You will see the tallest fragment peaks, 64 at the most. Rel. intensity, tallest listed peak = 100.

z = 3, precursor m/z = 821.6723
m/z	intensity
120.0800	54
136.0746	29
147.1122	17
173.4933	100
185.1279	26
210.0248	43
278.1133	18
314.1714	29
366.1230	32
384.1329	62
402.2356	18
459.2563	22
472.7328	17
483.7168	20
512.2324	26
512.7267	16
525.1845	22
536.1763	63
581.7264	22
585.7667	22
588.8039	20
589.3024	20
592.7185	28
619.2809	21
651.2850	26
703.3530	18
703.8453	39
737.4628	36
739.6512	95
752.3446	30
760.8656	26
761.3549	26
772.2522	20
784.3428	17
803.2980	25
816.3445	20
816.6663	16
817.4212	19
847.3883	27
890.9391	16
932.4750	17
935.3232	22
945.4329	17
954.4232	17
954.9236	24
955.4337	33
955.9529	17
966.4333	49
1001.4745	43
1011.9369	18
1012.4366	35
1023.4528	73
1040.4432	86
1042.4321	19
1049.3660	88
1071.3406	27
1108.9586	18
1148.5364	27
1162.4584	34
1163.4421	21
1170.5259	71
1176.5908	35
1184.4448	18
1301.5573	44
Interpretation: DMHGDSEYNIMFGPDIC(cam)GPGTK, carrying a sodium ion in place of a proton (+21.982 Da) at an undetermined site
Probability: 0.90
From protein: Calreticulin (Calr, P14211)
Protein positions: 121-142
Taxon: Mus musculus
Fragment ions:
mz,ion
739.6512,y20+++
1049.3660,b9
1040.4432,y19++
1023.4528,y10
1170.5259,y11
384.1329,b3
120.0800,immonium F
966.4333,y9
1301.5573,y12
1012.4366,y18++ isotope
1162.4584,b10
955.4337,y17++ 2nd isotope
366.1230,b3-H2O
136.0746,immonium Y
651.2850,y12++
512.2324,y10++
954.9236,y17++ isotope
581.7264,b10++
459.2563,y5
585.7667,y11++
935.3232,b8
525.1845,b9++
619.2809,y6
483.7168,y9++
772.2522,b7
1108.9586,y20++
278.1133,internal-YN
402.2356,y4
1011.9369,y18++
147.1122,y1
954.4232,y17++

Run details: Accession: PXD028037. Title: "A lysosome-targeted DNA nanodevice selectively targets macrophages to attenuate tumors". The sample originates from Mus musculus. Protease for the digest: trypsin. Acquired on Orbitrap Fusion Lumos with HCD.